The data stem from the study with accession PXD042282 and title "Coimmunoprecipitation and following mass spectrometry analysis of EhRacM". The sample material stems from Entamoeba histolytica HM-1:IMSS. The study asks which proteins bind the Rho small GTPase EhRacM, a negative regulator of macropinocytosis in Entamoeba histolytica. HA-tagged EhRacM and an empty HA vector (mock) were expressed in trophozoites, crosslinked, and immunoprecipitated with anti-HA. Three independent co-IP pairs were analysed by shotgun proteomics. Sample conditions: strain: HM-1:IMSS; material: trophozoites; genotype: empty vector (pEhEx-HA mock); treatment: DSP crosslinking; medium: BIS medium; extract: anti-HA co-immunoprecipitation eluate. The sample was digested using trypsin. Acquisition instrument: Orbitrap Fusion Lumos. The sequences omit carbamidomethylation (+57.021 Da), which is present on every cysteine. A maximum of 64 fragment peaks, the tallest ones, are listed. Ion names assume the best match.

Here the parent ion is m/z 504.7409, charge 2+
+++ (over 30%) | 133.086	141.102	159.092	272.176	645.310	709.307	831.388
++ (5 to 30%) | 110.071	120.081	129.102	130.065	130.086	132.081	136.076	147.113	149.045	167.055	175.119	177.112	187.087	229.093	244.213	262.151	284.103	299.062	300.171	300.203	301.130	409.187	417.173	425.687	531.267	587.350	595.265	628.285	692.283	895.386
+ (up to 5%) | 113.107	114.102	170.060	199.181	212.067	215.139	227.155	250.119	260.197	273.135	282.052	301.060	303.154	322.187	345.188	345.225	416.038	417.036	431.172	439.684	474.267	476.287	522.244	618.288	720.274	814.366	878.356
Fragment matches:
mz,ion
175.119,y1
262.151,y2
409.187,y3
595.265,y4
709.307,y5
895.386,y6
300.171,b2
345.188,y3-CH4SO
531.267,y4-CH4SO
645.310,y5-CH4SO
692.283,y5-NH3
831.388,y6-CH4SO
878.356,y6-NH3
439.684,y6-NH3^2+
272.176,a2
159.092,immonium W
Candidate peptides:
#1 IWNWM[Oxidation]SR (99%)
Modifications: oxidation on M5 | Calculated mass: 1007.4647 Da | Matched intensity: 50% | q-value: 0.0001 | Taxon: Entamoeba histolytica | Precursor neutral mass: 1007.467 Da